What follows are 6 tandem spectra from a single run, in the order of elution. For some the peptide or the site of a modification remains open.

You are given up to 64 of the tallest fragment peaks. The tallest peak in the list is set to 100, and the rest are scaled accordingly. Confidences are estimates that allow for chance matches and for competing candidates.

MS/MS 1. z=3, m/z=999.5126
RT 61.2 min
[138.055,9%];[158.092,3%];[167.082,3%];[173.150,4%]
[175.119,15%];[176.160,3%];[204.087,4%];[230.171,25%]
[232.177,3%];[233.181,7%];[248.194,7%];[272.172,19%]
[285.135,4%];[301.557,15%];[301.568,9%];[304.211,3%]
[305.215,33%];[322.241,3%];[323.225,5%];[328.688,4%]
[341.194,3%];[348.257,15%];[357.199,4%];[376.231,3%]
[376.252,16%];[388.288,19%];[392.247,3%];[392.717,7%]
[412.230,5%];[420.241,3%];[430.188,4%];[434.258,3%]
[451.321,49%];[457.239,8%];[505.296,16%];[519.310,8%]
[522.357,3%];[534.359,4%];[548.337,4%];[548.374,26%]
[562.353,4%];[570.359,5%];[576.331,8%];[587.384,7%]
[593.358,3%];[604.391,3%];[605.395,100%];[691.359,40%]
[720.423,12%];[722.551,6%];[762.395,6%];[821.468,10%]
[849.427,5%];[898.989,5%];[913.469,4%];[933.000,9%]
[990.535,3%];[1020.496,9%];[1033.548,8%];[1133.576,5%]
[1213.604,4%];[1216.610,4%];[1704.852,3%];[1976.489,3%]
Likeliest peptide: [TMTpro]-AEADASGNLTK[TMTpro]ESPDT[Phospho]N[Deamidated]GPK[TMTpro] as its M+1 isotope
P(correct): 0.90
Modifications: a TMTpro tag on the N-terminus, a TMTpro tag on K11, phosphorylation on T16, deamidation on N17 and a TMTpro tag on K20; Calculated mass: 2994.5005 Da; Bond coverage: 13 of 19
Fragment ions:
[138.055,9%] ?;[158.092,3%] ?;[167.082,3%] ?;[173.150,4%] ?
[175.119,15%] ?;[176.160,3%] ?;[204.087,4%] ?;[230.171,25%] ?
[232.177,3%] ?;[233.181,7%] ?;[248.194,7%] ?;[272.172,19%] ?
[285.135,4%] ?;[301.557,15%] ?;[301.568,9%] ?;[304.211,3%] ?
[305.215,33%] intact tag;[322.241,3%] ?;[323.225,5%] ?;[328.688,4%] ?
[341.194,3%] ?;[348.257,15%] a1;[357.199,4%] ?;[376.231,3%] ?
[376.252,16%] b1;[388.288,19%] ?;[392.247,3%] ?;[392.717,7%] ?
[412.230,5%] ?;[420.241,3%] ?;[430.188,4%] ?;[434.258,3%] ?
[451.321,49%] y1;[457.239,8%] ?;[505.296,16%] b2;[519.310,8%] ?
[522.357,3%] ?;[534.359,4%] int TK[TMTpro];[548.337,4%] a3;[548.374,26%] y2
[562.353,4%] int K[TMTpro]E;[570.359,5%] ?;[576.331,8%] b3;[587.384,7%] y3-H2O
[593.358,3%] ?;[604.391,3%] ?;[605.395,100%] y3;[691.359,40%] b4
[720.423,12%] y4;[722.551,6%] ?;[762.395,6%] b5;[821.468,10%] ?
[849.427,5%] b6;[898.989,5%] ?;[913.469,4%] ?;[933.000,9%] b13-H2O^2
[990.535,3%] b14^2;[1020.496,9%] b8;[1033.548,8%] ?;[1133.576,5%] b9
[1213.604,4%] ?;[1216.610,4%] b10-H2O;[1704.852,3%] ?;[1976.489,3%] ?

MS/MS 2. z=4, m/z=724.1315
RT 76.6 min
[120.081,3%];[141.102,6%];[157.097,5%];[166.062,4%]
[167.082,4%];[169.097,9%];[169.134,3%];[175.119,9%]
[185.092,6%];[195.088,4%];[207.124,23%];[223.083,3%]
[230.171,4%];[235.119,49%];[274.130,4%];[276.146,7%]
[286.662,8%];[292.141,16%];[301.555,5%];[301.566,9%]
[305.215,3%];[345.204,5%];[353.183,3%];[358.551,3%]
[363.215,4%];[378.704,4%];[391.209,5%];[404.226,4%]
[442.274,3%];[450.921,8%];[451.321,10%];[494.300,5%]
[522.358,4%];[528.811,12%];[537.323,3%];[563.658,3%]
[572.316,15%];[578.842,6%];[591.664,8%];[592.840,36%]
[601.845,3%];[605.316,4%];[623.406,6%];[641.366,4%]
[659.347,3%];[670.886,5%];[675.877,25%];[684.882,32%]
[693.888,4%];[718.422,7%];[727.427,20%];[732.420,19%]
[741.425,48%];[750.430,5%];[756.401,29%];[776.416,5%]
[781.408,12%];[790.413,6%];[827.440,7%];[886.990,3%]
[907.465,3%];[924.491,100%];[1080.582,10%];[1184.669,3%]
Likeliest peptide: [TMTpro]-ASRPLSAS[Phospho]QPSLPHGVPAPSPAASAR
P(correct): 0.85
Could also be: [TMTpro]-ASRPLS[Phospho]ASQPSLPHGVPAPSPAASAR (confidence 0.10); [TMTpro]-AS[Phospho]RPLSASQPSLPHGVPAPSPAASAR (confidence 0.05)
Modifications: a TMTpro tag on the N-terminus and phosphorylation on S8; Calculated mass: 2892.4932 Da; Bond coverage: 10 of 25
Fragment ions (best match):
[120.081,3%] ?;[141.102,6%] int PA-CO;[157.097,5%] int GV;[166.062,4%] ?
[167.082,4%] int PS-H2O;[169.097,9%] int PA;[169.134,3%] ?;[175.119,9%] y1
[185.092,6%] int PS;[195.088,4%] int HG;[207.124,23%] int PH-CO;[223.083,3%] ?
[230.171,4%] ?;[235.119,49%] int PH;[274.130,4%] ?;[276.146,7%] ?
[286.662,8%] y6^2;[292.141,16%] int PHG;[301.555,5%] ?;[301.566,9%] ?
[305.215,3%] intact tag;[345.204,5%] ?;[353.183,3%] int PAPS;[358.551,3%] ?
[363.215,4%] ?;[378.704,4%] y8^2;[391.209,5%] int PHGV;[404.226,4%] y4
[442.274,3%] ?;[450.921,8%] ?;[451.321,10%] ?;[494.300,5%] b7^2
[522.358,4%] ?;[528.811,12%] b8-H3PO4^2;[537.323,3%] ?;[563.658,3%] ?
[572.316,15%] y6;[578.842,6%] ?;[591.664,8%] ?;[592.840,36%] b9-H3PO4^2
[601.845,3%] ?;[605.316,4%] b14^3;[623.406,6%] ?;[641.366,4%] b10-H3PO4^2
[659.347,3%] y7;[670.886,5%] ?;[675.877,25%] ?;[684.882,32%] b11-H3PO4^2
[693.888,4%] ?;[718.422,7%] ?;[727.427,20%] ?;[732.420,19%] ?
[741.425,48%] b12-H3PO4^2;[750.430,5%] ?;[756.401,29%] y8;[776.416,5%] ?
[781.408,12%] b12-H2O^2;[790.413,6%] b12^2;[827.440,7%] y9;[886.990,3%] b15-H3PO4^2
[907.465,3%] b14^2;[924.491,100%] y10;[1080.582,10%] y12;[1184.669,3%] b9-H3PO4

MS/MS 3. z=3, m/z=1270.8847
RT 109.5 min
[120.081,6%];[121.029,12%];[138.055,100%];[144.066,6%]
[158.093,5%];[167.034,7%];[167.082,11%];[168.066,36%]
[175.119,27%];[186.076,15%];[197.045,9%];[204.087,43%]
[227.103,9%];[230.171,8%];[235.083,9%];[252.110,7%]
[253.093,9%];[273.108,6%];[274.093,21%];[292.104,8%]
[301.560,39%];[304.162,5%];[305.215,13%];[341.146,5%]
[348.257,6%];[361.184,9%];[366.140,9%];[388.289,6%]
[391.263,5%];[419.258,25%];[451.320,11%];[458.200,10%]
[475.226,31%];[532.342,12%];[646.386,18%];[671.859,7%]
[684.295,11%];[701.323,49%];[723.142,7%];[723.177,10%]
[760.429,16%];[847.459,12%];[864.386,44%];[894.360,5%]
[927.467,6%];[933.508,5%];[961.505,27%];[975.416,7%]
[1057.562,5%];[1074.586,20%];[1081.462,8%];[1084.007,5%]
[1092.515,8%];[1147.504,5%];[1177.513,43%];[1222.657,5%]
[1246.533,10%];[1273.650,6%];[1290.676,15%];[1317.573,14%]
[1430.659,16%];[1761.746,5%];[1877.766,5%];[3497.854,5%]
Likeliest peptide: [TMTpro]-NLNNSNLFS[Phospho]PVNHDSEDLAS[Phospho]PSEYPENGER as its M+1 isotope
P(correct): 0.98
Modifications: a TMTpro tag on the N-terminus, phosphorylation on S9 and phosphorylation on S20; Calculated mass: 3808.6216 Da; Bond coverage: 14 of 29
Fragment ions:
[120.081,6%] immonium F;[121.029,12%] ?;[138.055,100%] ?;[144.066,6%] ?
[158.093,5%] y1-NH3;[167.034,7%] ?;[167.082,11%] ?;[168.066,36%] ?
[175.119,27%] y1;[186.076,15%] ?;[197.045,9%] ?;[204.087,43%] ?
[227.103,9%] int PE;[230.171,8%] ?;[235.083,9%] ?;[252.110,7%] int NH
[253.093,9%] int HD;[273.108,6%] ?;[274.093,21%] ?;[292.104,8%] ?
[301.560,39%] ?;[304.162,5%] y2;[305.215,13%] intact tag;[341.146,5%] int PEN
[348.257,6%] ?;[361.184,9%] y3;[366.140,9%] ?;[388.289,6%] ?
[391.263,5%] a1;[419.258,25%] b1;[451.320,11%] ?;[458.200,10%] y4-NH3
[475.226,31%] y4;[532.342,12%] b2;[646.386,18%] b3;[671.859,7%] ?
[684.295,11%] y6-NH3;[701.323,49%] y6;[723.142,7%] ?;[723.177,10%] ?
[760.429,16%] b4;[847.459,12%] b5;[864.386,44%] y7;[894.360,5%] ?
[927.467,6%] ?;[933.508,5%] a6;[961.505,27%] b6;[975.416,7%] y8-H2O
[1057.562,5%] b7-NH3;[1074.586,20%] b7;[1081.462,8%] ?;[1084.007,5%] ?
[1092.515,8%] b17-H3PO4^2;[1147.504,5%] ?;[1177.513,43%] y10;[1222.657,5%] ?
[1246.533,10%] y11-H3PO4;[1273.650,6%] ?;[1290.676,15%] b9-H3PO4;[1317.573,14%] y12-H3PO4
[1430.659,16%] y13-H3PO4;[1761.746,5%] y16-H3PO4;[1877.766,5%] ?;[3497.854,5%] ?

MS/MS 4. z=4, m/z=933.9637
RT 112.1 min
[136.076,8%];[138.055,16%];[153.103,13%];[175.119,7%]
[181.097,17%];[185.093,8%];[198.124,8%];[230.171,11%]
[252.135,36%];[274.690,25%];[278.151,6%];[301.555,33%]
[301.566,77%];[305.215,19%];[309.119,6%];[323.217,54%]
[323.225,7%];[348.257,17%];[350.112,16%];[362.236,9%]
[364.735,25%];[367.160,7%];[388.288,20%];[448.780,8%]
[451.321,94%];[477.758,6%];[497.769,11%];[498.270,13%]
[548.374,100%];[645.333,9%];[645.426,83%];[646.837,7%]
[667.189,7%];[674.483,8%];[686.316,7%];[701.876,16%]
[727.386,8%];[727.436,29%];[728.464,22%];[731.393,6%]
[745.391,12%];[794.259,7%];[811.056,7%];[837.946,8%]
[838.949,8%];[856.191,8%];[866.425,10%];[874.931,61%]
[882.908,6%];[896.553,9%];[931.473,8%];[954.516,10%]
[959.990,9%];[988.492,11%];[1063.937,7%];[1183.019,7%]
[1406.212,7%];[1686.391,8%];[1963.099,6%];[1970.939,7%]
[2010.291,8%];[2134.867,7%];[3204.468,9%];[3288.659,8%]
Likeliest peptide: [TMTpro]-GSHRPDYTALSSGDIGGQTGVDFDPAT[Phospho]PPK[TMTpro] as its M+1 isotope
P(correct): 0.98
Modifications: a TMTpro tag on the N-terminus, phosphorylation on T27 and a TMTpro tag on K30; Calculated mass: 3730.8125 Da; Bond coverage: 13 of 29
Fragment ions:
[136.076,8%] immonium Y;[138.055,16%] ?;[153.103,13%] ?;[175.119,7%] ?
[181.097,17%] ?;[185.093,8%] ?;[198.124,8%] ?;[230.171,11%] ?
[252.135,36%] ?;[274.690,25%] y2^2;[278.151,6%] ?;[301.555,33%] ?
[301.566,77%] ?;[305.215,19%] intact tag;[309.119,6%] ?;[323.217,54%] y3^2
[323.225,7%] ?;[348.257,17%] ?;[350.112,16%] int PAT[Phospho];[362.236,9%] b1
[364.735,25%] y4-H3PO4^2;[367.160,7%] ?;[388.288,20%] ?;[448.780,8%] y6-H3PO4^2
[451.321,94%] y1;[477.758,6%] b6^2;[497.769,11%] y6^2;[498.270,13%] y6^2 13C
[548.374,100%] y2;[645.333,9%] b9^2;[645.426,83%] y3;[646.837,7%] ?
[667.189,7%] ?;[674.483,8%] ?;[686.316,7%] ?;[701.876,16%] b10^2
[727.386,8%] ?;[727.436,29%] ?;[728.464,22%] y4-H3PO4;[731.393,6%] ?
[745.391,12%] b11^2;[794.259,7%] ?;[811.056,7%] ?;[837.946,8%] ?
[838.949,8%] ?;[856.191,8%] ?;[866.425,10%] b14-NH3^2;[874.931,61%] b14^2
[882.908,6%] ?;[896.553,9%] y6-H3PO4;[931.473,8%] b15^2;[954.516,10%] b6
[959.990,9%] b16^2;[988.492,11%] b17^2;[1063.937,7%] ?;[1183.019,7%] ?
[1406.212,7%] ?;[1686.391,8%] ?;[1963.099,6%] ?;[1970.939,7%] ?
[2010.291,8%] ?;[2134.867,7%] ?;[3204.468,9%] ?;[3288.659,8%] ?

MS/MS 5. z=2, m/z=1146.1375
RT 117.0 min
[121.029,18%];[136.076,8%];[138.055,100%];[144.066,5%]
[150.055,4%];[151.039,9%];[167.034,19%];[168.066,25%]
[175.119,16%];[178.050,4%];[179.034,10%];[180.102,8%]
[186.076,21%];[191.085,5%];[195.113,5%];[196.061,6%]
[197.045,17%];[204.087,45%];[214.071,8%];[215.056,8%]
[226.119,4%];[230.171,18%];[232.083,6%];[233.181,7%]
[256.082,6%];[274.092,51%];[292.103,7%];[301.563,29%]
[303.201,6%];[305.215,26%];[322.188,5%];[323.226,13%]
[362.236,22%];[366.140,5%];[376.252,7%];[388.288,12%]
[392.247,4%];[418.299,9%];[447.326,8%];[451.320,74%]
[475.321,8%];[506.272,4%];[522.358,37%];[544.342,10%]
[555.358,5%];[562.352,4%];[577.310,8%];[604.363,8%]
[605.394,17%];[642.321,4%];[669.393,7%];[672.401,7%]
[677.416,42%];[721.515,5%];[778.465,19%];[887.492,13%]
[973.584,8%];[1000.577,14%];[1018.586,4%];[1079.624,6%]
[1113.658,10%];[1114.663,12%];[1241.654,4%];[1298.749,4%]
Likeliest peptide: [TMTpro]-GIS[Phospho]QTNLITTVTPEK[TMTpro] as its M+1 isotope
P(correct): 0.95
Modifications: a TMTpro tag on the N-terminus, phosphorylation on S3 and a TMTpro tag on K15; Calculated mass: 2289.2478 Da; Bond coverage: 7 of 14
Fragment ions:
[121.029,18%] ?;[136.076,8%] ?;[138.055,100%] ?;[144.066,5%] ?
[150.055,4%] ?;[151.039,9%] ?;[167.034,19%] ?;[168.066,25%] ?
[175.119,16%] ?;[178.050,4%] ?;[179.034,10%] ?;[180.102,8%] ?
[186.076,21%] ?;[191.085,5%] ?;[195.113,5%] ?;[196.061,6%] ?
[197.045,17%] ?;[204.087,45%] ?;[214.071,8%] ?;[215.056,8%] ?
[226.119,4%] ?;[230.171,18%] ?;[232.083,6%] ?;[233.181,7%] ?
[256.082,6%] ?;[274.092,51%] ?;[292.103,7%] ?;[301.563,29%] ?
[303.201,6%] ?;[305.215,26%] intact tag;[322.188,5%] ?;[323.226,13%] ?
[362.236,22%] b1;[366.140,5%] ?;[376.252,7%] ?;[388.288,12%] ?
[392.247,4%] ?;[418.299,9%] ?;[447.326,8%] a2;[451.320,74%] y1
[475.321,8%] b2;[506.272,4%] ?;[522.358,37%] ?;[544.342,10%] b3-H3PO4
[555.358,5%] ?;[562.352,4%] y2-H2O;[577.310,8%] ?;[604.363,8%] ?
[605.394,17%] ?;[642.321,4%] b3;[669.393,7%] ?;[672.401,7%] b4-H3PO4
[677.416,42%] y3;[721.515,5%] ?;[778.465,19%] y4;[887.492,13%] b6-H3PO4
[973.584,8%] ?;[1000.577,14%] b7-H3PO4;[1018.586,4%] ?;[1079.624,6%] y7
[1113.658,10%] b8-H3PO4;[1114.663,12%] b8-H3PO4 13C;[1241.654,4%] ?;[1298.749,4%] ?

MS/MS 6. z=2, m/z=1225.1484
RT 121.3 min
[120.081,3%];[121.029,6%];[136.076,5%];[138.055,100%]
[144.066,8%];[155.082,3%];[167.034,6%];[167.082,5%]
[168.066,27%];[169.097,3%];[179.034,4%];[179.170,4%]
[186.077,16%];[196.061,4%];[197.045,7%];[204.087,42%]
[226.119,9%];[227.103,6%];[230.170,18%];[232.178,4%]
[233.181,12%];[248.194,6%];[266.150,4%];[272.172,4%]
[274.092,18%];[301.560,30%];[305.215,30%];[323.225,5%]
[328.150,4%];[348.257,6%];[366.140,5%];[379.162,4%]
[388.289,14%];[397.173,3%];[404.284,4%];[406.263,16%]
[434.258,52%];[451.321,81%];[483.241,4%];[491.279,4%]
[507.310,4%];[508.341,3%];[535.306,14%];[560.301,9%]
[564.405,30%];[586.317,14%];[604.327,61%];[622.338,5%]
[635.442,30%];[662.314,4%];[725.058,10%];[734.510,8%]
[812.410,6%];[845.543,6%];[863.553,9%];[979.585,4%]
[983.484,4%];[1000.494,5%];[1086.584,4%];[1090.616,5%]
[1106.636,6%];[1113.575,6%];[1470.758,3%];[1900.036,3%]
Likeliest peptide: [TMTpro]-ETSPET[Phospho]SLIQDEVALK[TMTpro] as its M+1 isotope
P(correct): 0.50
Could also be: [TMTpro]-ETSPETS[Phospho]LIQDEVALK[TMTpro] as its M+1 isotope (confidence 0.40); [TMTpro]-ETS[Phospho]PETSLIQDEVALK[TMTpro] as its M+1 isotope (confidence 0.05)
Fragment ions (best match):
[120.081,3%] ?;[121.029,6%] ?;[136.076,5%] ?;[138.055,100%] ?
[144.066,8%] ?;[155.082,3%] ?;[167.034,6%] ?;[167.082,5%] ?
[168.066,27%] ?;[169.097,3%] ?;[179.034,4%] ?;[179.170,4%] ?
[186.077,16%] ?;[196.061,4%] ?;[197.045,7%] ?;[204.087,42%] ?
[226.119,9%] ?;[227.103,6%] ?;[230.170,18%] ?;[232.178,4%] ?
[233.181,12%] ?;[248.194,6%] ?;[266.150,4%] ?;[272.172,4%] ?
[274.092,18%] ?;[301.560,30%] ?;[305.215,30%] intact tag;[323.225,5%] ?
[328.150,4%] ?;[348.257,6%] ?;[366.140,5%] ?;[379.162,4%] ?
[388.289,14%] ?;[397.173,3%] ?;[404.284,4%] ?;[406.263,16%] a1
[434.258,52%] b1;[451.321,81%] y1;[483.241,4%] ?;[491.279,4%] ?
[507.310,4%] a2;[508.341,3%] ?;[535.306,14%] b2;[560.301,9%] ?
[564.405,30%] y2;[586.317,14%] ?;[604.327,61%] b3-H2O;[622.338,5%] b3
[635.442,30%] y3;[662.314,4%] ?;[725.058,10%] ?;[734.510,8%] y4
[812.410,6%] ?;[845.543,6%] y5-H2O;[863.553,9%] y5;[979.585,4%] ?
[983.484,4%] ?;[1000.494,5%] ?;[1086.584,4%] ?;[1090.616,5%] ?
[1106.636,6%] y7;[1113.575,6%] ?;[1470.758,3%] ?;[1900.036,3%] ?

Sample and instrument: In terms of species, the sample is from Mus musculus. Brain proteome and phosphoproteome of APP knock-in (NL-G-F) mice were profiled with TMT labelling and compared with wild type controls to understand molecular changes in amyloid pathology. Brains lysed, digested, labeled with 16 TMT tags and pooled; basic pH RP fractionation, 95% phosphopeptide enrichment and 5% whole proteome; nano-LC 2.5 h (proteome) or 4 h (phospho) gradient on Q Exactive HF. Sample conditions: material: brain. Peptides were produced with trypsin as the protease. Acquisition: HCD on Q Exactive HF.